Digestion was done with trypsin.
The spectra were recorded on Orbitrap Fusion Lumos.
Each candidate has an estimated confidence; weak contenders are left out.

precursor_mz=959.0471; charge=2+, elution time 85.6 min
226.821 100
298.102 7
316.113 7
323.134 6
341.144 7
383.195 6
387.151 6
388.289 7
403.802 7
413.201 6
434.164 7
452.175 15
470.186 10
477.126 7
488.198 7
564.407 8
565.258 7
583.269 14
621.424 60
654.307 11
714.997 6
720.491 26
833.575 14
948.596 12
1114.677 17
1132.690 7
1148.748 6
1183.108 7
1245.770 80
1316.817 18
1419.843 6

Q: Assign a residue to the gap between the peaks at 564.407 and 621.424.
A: They sit 57.017 apart, and that matches glycine (G) (residue mass 57.021).

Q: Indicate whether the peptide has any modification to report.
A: Yes. Modification(s): a TMTpro tag on K15.

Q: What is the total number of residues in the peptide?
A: 16 residues.

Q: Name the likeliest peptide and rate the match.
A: {"EGEATLAPSLDLVGK[+304.2071]I": 0.99}

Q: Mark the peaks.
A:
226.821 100 ?
298.102 7 b3-H2O
316.113 7 b3
323.134 6 ?
341.144 7 ?
383.195 6 ?
387.151 6 b4
388.289 7 ?
403.802 7 ?
413.201 6 internal PSLD
434.164 7 ?
452.175 15 ?
470.186 10 b5-H2O
477.126 7 ?
488.198 7 b5
564.407 8 y2
565.258 7 ?
583.269 14 b6-H2O
621.424 60 y3
654.307 11 b7-H2O
714.997 6 ?
720.491 26 y4
833.575 14 y5
948.596 12 y6
1114.677 17 ?
1132.690 7 ?
1148.748 6 ?
1183.108 7 ?
1245.770 80 y9
1316.817 18 y10
1419.843 6 ?